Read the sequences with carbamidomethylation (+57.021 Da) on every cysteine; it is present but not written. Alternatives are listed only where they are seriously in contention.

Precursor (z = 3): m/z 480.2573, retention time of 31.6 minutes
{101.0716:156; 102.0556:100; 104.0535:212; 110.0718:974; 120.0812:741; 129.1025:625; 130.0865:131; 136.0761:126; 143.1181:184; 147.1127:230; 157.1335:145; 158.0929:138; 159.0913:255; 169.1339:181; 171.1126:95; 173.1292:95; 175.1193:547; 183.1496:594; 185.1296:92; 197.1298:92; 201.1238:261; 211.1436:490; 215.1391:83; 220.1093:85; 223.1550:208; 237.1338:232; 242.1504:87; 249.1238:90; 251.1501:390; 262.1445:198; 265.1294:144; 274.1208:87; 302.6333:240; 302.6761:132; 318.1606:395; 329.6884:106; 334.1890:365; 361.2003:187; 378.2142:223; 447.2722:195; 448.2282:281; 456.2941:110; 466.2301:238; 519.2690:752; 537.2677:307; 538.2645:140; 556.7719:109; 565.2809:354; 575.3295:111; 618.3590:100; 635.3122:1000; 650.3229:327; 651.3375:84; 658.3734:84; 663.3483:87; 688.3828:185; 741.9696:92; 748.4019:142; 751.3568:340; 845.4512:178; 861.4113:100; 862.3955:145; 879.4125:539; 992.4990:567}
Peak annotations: 175.1193 = y1 +R; 361.2003 = y2 +W; 448.2282 = y3 +S; 519.2690 = y4 +A; 751.3568 = y6 +TM; 879.4125 = y7 +Q; 992.4990 = y8 +L; 565.2809 = y9(2+) +H; 663.3483 = y11(2+) +PV; 211.1436 = b2 +LP; 447.2722 = b4 +VH; 158.0929 = y1-NH3; 861.4113 = y7-H2O; 862.3955 = y7-NH3; 556.7719 = y9-NH3(2+); 183.1496 = a2; 169.1339 = internal-PV-CO; 197.1298 = internal-PV; 223.1550 = internal-HL-CO; 237.1338 = internal-VH; 242.1504 = internal-LQ; 251.1501 = internal-HL; 274.1208 = internal-SW; 334.1890 = internal-PVH; 575.3295 = internal-PVHLQ; 101.0716 = Q immonium; 104.0535 = M immonium; 110.0718 = H immonium; 159.0913 = W immonium
Candidate peptides:
1) LPVHLQTMASWR - 99%
Precursor error: -3.5 ppm
Explained intensity: 54%
Backbone bonds with an ion: 10 of 11
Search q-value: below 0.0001
Protein match: Microtubule associated protein 1S (EmuJ_000346700, A0A068XZZ3)
Stretches of unproven order: T7-M8

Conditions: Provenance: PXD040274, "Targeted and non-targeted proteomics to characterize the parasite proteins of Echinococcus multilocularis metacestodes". In terms of species, the sample is from Echinococcus multilocularis. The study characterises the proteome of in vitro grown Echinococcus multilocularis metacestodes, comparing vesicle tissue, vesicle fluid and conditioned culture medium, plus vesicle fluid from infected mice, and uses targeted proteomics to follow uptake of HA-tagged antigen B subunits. The sample: material: metacestode vesicle tissue; method: nanoLC C18, Q Exactive, data-dependent label-free. The peptides result from digestion with trypsin. The experiment used HCD for fragmentation.